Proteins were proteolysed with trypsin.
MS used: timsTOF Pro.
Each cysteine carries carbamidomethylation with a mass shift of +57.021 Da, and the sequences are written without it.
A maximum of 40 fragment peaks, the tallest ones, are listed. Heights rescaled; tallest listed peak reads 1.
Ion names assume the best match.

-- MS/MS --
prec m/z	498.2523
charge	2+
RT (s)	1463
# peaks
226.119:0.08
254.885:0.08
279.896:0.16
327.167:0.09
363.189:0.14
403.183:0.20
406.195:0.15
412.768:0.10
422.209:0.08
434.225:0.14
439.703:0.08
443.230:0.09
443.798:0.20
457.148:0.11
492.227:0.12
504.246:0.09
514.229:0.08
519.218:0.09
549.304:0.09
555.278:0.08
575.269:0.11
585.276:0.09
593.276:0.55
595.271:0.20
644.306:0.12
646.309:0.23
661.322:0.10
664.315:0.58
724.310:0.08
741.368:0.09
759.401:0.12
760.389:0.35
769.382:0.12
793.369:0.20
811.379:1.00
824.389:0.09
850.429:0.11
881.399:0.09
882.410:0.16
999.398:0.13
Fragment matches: y3 +TDK 363.189; y4 +E 492.227; y5 +T 593.276; y6 +A 664.315; y7 +F 811.379; y7++ 406.195; y5-H2O 575.269; y6-H2O 646.309; y7-H2O 793.369; int(ATET) 403.183
Possible sequences:
1. AIFATETDK (99%)
Modifications: none | Precursor mass error: -7.1 ppm | Intensity explained: 48% | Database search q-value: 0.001 | Order taken from the database: A1-I2, T7-K9